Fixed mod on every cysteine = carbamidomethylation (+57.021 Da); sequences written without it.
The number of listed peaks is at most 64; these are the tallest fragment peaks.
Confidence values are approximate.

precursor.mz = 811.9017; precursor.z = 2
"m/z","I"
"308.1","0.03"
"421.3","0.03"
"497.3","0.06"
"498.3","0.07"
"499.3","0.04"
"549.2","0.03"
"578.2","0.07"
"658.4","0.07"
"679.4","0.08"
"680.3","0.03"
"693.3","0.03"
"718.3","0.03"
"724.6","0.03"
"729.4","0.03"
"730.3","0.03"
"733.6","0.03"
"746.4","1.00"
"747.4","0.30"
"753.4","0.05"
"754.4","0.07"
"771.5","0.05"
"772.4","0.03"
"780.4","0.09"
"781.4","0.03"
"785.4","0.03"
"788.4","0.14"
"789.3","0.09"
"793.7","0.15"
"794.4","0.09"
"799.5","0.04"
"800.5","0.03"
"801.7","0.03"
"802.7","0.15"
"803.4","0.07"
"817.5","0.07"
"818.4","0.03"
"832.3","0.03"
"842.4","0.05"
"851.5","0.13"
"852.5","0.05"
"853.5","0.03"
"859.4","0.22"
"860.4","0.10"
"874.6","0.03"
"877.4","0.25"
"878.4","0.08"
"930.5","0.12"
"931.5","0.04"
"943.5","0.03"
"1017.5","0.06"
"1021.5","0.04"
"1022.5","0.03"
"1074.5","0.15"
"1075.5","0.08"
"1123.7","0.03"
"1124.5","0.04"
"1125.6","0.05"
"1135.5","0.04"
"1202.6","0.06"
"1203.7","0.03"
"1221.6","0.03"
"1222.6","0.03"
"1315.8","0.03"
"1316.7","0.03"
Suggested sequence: FCLQGSLAPANTTSR [secure]
Modified residues: only the fixed ones
Elemental formula: C68H111N21O23S
Calculated monoisotopic mass: 1621.7882 Da
Share of listed intensity explained: 59%
Residues the ladder does not order: F1-C2, G5-S6, P9-R15
Ion assignments:
  746.4 y7+
  747.4 y7+ isotope
  877.4 b8+
  859.4 b8-H2O+
  1074.5 y11+
  802.7 precursor-H2O++
  788.4 b7-H2O+
  930.5 y9+
  878.4 b8+ isotope
  1075.5 y11+ isotope
  817.5 y8+
  658.4 y13++
  1202.6 y12+
  799.5 y8-H2O+
  931.5 y9+ isotope
  549.2 b4+
  421.3 b3+
  1203.7 y12+ isotope
  818.4 y8+ isotope
  1315.8 y13+
  308.1 b2+
  693.3 b6+

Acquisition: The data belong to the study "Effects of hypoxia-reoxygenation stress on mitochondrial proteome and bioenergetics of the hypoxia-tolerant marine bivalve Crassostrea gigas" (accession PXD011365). The analysed material came from Magallana gigas. Sample conditions: material: gill mitochondria; extract: phosphoprotein-enriched mitochondrial proteins. Proteins were cut into peptides with trypsin. Fragment masses are of low resolution, good to about 0.5 m/z.